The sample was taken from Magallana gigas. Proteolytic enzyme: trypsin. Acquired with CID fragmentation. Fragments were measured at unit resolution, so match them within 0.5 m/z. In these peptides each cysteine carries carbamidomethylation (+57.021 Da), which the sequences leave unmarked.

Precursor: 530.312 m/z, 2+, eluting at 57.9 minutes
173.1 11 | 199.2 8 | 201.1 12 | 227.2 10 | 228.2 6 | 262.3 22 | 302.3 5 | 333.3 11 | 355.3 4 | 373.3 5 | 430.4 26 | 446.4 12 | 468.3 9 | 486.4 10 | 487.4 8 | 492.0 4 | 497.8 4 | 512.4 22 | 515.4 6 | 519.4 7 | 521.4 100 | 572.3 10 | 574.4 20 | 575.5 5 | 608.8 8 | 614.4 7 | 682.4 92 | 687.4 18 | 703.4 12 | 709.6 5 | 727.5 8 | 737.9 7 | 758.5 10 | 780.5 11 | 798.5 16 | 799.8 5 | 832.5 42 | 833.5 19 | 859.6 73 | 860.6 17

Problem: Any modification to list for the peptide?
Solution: No, nothing to report.

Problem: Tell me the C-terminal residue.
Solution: Residue: arginine (R).

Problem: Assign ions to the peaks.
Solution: 173.1 (a2) | 201.1 (b2) | 262.3 (y2) | 302.3 (b3) | 333.3 (y3) | 355.3 (b4-H2O) | 373.3 (b4) | 430.4 (y8²⁺) | 446.4 (y4) | 468.3 (b5-H2O) | 486.4 (b5) | 521.4 (precursor-H2O²⁺) | 574.4 (y5) | 575.5 (y5 isotope) | 614.4 (b6) | 687.4 (y6) | 709.6 (b7-H2O) | 727.5 (b7) | 758.5 (y7) | 780.5 (b8-H2O) | 798.5 (b8) | 859.6 (y8) | 860.6 (y8 isotope)

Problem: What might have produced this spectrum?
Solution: TVTALQLASR - 0.99

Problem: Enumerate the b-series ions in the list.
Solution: b2, b3, b4, b5, b6, b7 and b8.

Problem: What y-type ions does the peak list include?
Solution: y2, y3, y4, y5, y6, y7 and y8.